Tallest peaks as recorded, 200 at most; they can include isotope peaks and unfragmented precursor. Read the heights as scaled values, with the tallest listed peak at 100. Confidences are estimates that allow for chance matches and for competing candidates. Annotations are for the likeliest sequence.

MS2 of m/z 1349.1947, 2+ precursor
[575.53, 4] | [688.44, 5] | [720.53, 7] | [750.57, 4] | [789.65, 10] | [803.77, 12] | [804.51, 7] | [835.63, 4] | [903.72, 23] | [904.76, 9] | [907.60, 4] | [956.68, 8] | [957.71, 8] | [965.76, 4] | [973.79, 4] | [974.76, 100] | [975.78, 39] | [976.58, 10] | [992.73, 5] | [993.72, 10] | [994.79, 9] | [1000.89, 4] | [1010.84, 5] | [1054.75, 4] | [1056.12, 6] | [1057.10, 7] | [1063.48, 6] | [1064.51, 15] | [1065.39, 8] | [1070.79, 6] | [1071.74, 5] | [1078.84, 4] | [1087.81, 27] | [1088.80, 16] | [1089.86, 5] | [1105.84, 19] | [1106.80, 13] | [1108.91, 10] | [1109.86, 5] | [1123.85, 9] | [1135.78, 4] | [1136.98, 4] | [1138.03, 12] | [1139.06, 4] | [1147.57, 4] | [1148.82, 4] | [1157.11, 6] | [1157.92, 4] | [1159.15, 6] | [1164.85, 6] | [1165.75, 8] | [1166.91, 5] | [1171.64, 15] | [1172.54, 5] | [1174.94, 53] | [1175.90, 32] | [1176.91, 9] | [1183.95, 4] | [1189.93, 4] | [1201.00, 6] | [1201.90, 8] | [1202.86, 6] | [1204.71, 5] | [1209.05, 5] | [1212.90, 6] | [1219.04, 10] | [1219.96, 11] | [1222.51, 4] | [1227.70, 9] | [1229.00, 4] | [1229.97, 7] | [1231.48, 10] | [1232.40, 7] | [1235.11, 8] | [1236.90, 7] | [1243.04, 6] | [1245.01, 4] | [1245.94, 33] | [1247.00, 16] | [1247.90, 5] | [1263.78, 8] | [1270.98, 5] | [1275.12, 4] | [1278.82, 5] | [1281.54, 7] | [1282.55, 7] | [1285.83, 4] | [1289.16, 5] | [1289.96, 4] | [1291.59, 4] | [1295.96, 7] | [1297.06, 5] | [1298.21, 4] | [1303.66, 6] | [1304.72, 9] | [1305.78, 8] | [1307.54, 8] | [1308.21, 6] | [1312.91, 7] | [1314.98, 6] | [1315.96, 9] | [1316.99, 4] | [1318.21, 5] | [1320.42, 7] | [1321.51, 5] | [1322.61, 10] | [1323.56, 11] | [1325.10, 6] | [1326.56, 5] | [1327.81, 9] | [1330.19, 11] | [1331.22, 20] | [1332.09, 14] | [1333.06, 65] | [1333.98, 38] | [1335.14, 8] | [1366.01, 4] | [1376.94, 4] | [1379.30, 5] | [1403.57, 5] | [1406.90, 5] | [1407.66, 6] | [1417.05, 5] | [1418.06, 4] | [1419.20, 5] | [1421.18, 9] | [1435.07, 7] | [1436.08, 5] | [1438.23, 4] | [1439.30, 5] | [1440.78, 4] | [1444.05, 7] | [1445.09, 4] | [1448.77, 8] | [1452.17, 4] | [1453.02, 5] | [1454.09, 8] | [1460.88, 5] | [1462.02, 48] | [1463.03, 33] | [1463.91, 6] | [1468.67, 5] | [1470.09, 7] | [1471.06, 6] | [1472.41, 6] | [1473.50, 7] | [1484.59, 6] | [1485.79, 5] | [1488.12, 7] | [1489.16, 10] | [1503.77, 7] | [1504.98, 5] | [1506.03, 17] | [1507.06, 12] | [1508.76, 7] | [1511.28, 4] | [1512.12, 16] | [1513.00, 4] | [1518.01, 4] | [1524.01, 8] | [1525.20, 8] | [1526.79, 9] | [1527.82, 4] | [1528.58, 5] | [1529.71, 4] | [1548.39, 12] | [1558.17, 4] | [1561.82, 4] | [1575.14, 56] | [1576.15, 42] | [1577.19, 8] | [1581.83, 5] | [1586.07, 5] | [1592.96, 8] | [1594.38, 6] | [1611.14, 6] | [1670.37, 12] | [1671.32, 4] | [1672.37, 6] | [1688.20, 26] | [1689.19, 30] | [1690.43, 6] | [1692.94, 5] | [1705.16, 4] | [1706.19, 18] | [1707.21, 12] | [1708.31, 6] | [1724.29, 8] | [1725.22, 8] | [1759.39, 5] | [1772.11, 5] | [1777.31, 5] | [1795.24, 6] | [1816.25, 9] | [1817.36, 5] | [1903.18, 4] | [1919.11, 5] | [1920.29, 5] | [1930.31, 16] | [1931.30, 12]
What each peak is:
ion	m/z
y5	575.53
y7	789.65
y8	903.72
y9	974.76
y10	1087.81
y11	1174.94
y12	1245.94
y13	1333.06
y14	1462.02
y15	1575.14
y16	1688.20
y17	1816.25
y18	1930.31
b10	1123.85
b11	1236.90
b12	1366.01
b13	1453.02
b14	1524.01
b15	1611.14
b17	1795.24
y9-NH3	957.71
y10-NH3	1070.79
y13-H2O	1314.98
y13-NH3	1315.96
b7-H2O	750.57
b9-H2O	992.73
b9-NH3	993.72
b10-H2O	1105.84
b11-NH3	1219.96
b14-H2O	1506.03
b15-H2O	1592.96
b16-H2O	1706.19
y8 13C	904.76
y9 13C	975.78
y10-NH3 13C	1071.74
y10 13C	1088.80
y11 13C	1175.90
y12 13C	1247.00
y13-NH3 13C	1316.99
y13 13C	1333.98
y14 13C	1463.03
b14-H2O 13C	1507.06
b14 13C	1525.20
y15 13C	1576.15
y16 13C	1689.19
b16-H2O 13C	1707.21
y17 13C	1817.36
y18 13C	1931.30
Best match: SITTTTYNQILESASIANTLEDALK
Probability correct: 99%
Other candidates: none in contention
PTMs: none | Molecular formula: C116H193N29O44 | Theoretical neutral mass: 2696.3756 Da | Error: -0.3 ppm | Share of listed intensity explained: 49% | Bond coverage: 13 of 24 | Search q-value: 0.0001

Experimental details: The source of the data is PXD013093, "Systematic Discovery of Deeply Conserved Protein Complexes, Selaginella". Organism of origin: Selaginella moellendorffii. Experimental condition: run type: fraction series; material: green tissue; extract: native protein extract, size exclusion chromatography; fraction: SEC fraction 20. Enzyme used for proteolysis: trypsin. Data acquired on Orbitrap Fusion Lumos. Fragment m/z values are accurate only to about 0.5.